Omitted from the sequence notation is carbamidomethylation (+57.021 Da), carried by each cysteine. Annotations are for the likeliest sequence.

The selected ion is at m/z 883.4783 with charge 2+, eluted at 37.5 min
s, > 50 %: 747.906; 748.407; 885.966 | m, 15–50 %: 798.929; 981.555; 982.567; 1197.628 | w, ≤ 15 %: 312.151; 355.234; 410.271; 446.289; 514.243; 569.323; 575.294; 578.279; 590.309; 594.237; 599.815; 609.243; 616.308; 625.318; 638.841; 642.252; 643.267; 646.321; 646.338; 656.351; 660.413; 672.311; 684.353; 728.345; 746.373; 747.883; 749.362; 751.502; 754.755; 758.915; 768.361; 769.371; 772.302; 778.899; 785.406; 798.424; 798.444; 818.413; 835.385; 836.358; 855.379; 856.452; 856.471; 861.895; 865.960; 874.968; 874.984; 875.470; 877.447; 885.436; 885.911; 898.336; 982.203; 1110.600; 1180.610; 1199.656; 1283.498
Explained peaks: 748.407 is y14^2 isotope, 747.906 is y14^2, 982.567 is y9 isotope, 981.555 is y9, 1197.628 is y11, 569.323 is b6, 660.413 is y6, 1110.600 is y10, 798.444 is y15^2, 656.351 is b7, 875.470 is p-NH3^2 isotope, 874.968 is p-NH3^2, 514.243 is internal PSLSE, 785.406 is b8, 590.309 is y11-H2O^2, 446.289 is y4, 1180.610 is y11-NH3
Interpretation: GLTPSLSEPHSTLVTVK (prob. 0.90)
Mods: none
Formula: C78H132N20O26
Monoisotopic mass: 1764.9622 Da
Mass error: -11.4 ppm
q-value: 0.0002
Precursor neutral mass: 1764.942 Da

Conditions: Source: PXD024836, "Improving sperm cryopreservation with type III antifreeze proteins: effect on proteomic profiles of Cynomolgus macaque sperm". Sample conditions: organism: Macaca fascicularis; material: sperm. Protease for the digest: trypsin. Instrument used: timsTOF Pro.